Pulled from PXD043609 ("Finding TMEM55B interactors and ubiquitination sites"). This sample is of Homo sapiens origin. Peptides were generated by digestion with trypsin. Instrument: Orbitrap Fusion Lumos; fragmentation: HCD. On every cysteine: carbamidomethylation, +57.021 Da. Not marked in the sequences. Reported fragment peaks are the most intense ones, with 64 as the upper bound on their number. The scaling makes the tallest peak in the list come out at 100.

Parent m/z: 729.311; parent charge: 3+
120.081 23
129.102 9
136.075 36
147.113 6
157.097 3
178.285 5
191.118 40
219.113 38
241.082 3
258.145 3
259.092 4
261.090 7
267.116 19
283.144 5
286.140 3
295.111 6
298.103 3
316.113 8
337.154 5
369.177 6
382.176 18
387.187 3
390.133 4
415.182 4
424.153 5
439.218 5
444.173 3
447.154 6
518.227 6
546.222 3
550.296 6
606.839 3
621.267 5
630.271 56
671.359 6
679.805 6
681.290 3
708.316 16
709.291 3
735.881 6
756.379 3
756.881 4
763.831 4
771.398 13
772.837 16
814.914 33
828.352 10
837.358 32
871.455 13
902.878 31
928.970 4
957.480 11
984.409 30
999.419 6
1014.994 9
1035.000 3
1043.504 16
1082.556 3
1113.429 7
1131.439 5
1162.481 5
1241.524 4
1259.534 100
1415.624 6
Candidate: AFYMEEGVPYCERDYEK [almost certain]
Calculated monoisotopic mass: 2184.9132 Da
Cleavages seen: 11 of 16
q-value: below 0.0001
Order not fixed by the main ion series: A1-F2, C11-D14, Y15-E16
Matched peaks: 1259.534 = y9, 630.271 = y9^2, 191.118 = a2, 219.113 = b2, 136.075 = immonium Y, 837.358 = y13^2, 902.878 = y14^2, 984.409 = y15^2, 120.081 = immonium F, 267.116 = int. YM-CO, 382.176 = b3, 772.837 = y12^2, 708.316 = y11^2, 828.352 = y13-H2O^2, 129.102 = y1-H2O, 316.113 = int. EEG, 261.090 = int. ME, 295.111 = int. YM, 679.805 = y10^2, 147.113 = y1, 447.154 = int. MEEG, 999.419 = y7, 1415.624 = y11, 1162.481 = y8, 439.218 = y3, 621.267 = y9-H2O^2, 424.153 = int. YME, 1241.524 = y9-H2O, 415.182 = int. EEGV, 763.831 = y12-H2O^2, 390.133 = int. MEE, 259.092 = int. EE, 258.145 = y2-H2O, 298.103 = int. EEG-H2O, 286.140 = int. EGV, 241.082 = int. EE-H2O, 157.097 = int. GV